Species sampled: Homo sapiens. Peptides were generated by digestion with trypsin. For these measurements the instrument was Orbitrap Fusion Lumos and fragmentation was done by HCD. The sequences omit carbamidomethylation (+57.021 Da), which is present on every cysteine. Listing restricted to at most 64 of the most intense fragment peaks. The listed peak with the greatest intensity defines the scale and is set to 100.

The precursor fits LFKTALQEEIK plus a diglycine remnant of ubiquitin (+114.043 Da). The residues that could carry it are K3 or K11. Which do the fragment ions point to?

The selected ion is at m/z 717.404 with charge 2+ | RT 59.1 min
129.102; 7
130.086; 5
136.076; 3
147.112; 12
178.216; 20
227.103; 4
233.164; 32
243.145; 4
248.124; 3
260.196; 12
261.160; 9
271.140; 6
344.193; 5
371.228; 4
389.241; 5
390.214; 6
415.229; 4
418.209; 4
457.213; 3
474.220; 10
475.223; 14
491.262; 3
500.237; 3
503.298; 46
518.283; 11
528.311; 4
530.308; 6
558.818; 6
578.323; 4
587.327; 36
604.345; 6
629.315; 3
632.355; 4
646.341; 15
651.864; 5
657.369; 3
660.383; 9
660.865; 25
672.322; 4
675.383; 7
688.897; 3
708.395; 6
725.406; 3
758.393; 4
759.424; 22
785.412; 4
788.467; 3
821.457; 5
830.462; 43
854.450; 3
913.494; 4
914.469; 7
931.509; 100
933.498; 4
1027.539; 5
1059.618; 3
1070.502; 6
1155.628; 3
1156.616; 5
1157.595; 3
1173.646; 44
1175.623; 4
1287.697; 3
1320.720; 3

Judged by b3+ at 503.298, y6+ at 759.424 and y7+ at 830.462, the fit is to K3 and not to K11. The modification is placed on K3, which gives LFK(gg)TALQEEIK.

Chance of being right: 99%
Peak annotations:
mz,ion
931.509,y8+
503.298,b3+
1173.646,y9+
830.462,y7+
587.327,y9++
233.164,a2+
660.865,y10++
759.424,y6+
646.341,y5+
260.196,y2+
147.112,y1+
518.283,y4+
261.160,b2+
129.102,y1-H2O+
675.383,b5+
708.395,precursor-H2O++
604.345,b4+
390.214,FK(gg) internal
130.086,y1-NH3+
344.193,K(gg)T internal
389.241,y3+
371.228,y3-H2O+
578.323,y9-H2O++
913.494,y8-H2O+
415.229,K(gg)TA internal
528.311,K(gg)TAL internal
1320.720,y10+
657.369,b5-H2O+
1287.697,b10+
788.467,b6+
1155.628,y9-H2O+
629.315,y5-NH3+
491.262,FK(gg)T internal
500.237,LQEE internal